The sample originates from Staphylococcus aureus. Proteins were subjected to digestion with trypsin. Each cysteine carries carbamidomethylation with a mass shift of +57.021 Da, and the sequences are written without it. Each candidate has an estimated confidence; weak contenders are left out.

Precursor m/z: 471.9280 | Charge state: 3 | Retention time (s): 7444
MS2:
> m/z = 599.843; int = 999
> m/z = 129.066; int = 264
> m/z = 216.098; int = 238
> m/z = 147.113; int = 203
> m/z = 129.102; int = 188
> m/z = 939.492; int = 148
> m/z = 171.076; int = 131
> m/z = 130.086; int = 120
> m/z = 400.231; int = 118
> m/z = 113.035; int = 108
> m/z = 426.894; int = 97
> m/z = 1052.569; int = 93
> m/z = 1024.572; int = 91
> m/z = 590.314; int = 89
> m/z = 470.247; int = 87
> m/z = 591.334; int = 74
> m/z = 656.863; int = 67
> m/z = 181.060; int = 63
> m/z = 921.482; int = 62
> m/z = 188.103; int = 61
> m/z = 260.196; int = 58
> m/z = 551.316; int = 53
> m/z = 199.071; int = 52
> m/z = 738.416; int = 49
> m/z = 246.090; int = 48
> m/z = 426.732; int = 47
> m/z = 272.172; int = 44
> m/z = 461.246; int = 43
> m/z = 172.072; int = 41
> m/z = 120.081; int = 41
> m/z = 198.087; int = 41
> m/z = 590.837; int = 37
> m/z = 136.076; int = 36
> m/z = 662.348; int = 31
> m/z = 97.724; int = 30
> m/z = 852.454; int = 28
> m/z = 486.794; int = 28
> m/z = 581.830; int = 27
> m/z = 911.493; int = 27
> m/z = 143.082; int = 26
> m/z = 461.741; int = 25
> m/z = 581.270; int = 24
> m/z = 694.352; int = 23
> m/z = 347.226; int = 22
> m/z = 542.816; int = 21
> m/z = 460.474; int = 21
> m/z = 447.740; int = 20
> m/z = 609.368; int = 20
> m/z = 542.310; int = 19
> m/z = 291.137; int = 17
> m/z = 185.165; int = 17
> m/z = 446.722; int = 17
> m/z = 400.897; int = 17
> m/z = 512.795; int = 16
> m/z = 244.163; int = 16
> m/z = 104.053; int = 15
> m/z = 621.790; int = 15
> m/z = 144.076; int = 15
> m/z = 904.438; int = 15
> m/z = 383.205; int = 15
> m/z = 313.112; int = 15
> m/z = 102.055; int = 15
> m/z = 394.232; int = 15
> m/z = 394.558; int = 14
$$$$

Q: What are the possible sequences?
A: TNPERLIENSIK
Confidence in the match: 99%

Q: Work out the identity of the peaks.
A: 599.843 -> y10++, 216.098 -> b2, 147.113 -> y1, 129.102 -> y1-H2O, 130.086 -> y1-NH3, 400.231 -> y7-NH3++, 590.314 -> y5, 591.334 -> y10-NH3++, 656.863 -> y11++, 188.103 -> a2, 260.196 -> y2, 551.316 -> y9++, 199.071 -> b2-NH3, 738.416 -> int(PERLIE), 198.087 -> b2-H2O, 590.837 -> y10-H2O++, 486.794 -> y8++, 581.270 -> b5-NH3, 694.352 -> b6-NH3, 347.226 -> y3, 542.816 -> y9-H2O++ 13C, 609.368 -> int(PERLI), 542.310 -> y9-H2O++, 291.137 -> b5-NH3++, 383.205 -> int(PER), 102.055 -> E immonium

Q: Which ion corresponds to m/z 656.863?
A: The annotation at m/z 656.863 is y11++, which stands for the last 11 residues (NPERLIENSIK), charge 2+.